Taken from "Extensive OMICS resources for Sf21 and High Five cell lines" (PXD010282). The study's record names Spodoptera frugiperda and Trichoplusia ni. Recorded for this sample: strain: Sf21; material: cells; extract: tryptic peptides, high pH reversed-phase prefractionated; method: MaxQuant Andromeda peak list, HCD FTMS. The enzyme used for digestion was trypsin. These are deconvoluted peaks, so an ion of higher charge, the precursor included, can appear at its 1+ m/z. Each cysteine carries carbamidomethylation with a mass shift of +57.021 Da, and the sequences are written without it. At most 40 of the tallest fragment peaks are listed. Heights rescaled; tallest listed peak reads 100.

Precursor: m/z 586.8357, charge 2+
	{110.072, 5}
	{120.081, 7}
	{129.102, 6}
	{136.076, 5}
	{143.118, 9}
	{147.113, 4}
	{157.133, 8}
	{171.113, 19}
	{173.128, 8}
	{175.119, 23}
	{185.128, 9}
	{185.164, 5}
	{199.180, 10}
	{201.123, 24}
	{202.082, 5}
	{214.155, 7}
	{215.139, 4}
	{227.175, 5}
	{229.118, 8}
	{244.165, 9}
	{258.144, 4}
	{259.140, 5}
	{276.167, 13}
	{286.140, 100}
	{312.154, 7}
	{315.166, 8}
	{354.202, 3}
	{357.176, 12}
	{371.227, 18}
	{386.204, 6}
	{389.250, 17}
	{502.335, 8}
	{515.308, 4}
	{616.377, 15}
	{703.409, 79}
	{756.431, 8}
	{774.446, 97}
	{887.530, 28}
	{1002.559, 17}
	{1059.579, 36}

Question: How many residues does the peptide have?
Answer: Peptide length = 11 residues.

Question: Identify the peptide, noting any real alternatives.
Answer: LGDLASNIITR
Confidence: 99%

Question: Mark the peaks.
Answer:
ion	m/z
y1	175.12
y2	276.17
y3	389.25
y4	502.34
y5	616.38
y6	703.41
y7	774.45
y8	887.53
y9	1002.56
y10	1059.58
b2	171.11
b3	286.14
y2-NH3	259.14
y7-H2O	756.43
a2	143.12
a3	258.14
int LA-CO	157.13
int LA	185.13
int II-CO	199.18
int DL-CO	201.12
int SN	202.08
int IT	215.14
int II	227.18
int DL	229.12
int SNI	315.17
int GDLA	357.18
int LASN	386.20

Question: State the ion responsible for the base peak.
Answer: m/z 286.140 corresponds to b3, i.e. the first 3 residues (LGD), charge 1+.

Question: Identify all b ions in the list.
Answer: b2 and b3.

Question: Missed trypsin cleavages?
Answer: No.

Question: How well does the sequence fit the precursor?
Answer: Using the theoretical m/z of 586.8353, one obtains an error of +0.6 ppm.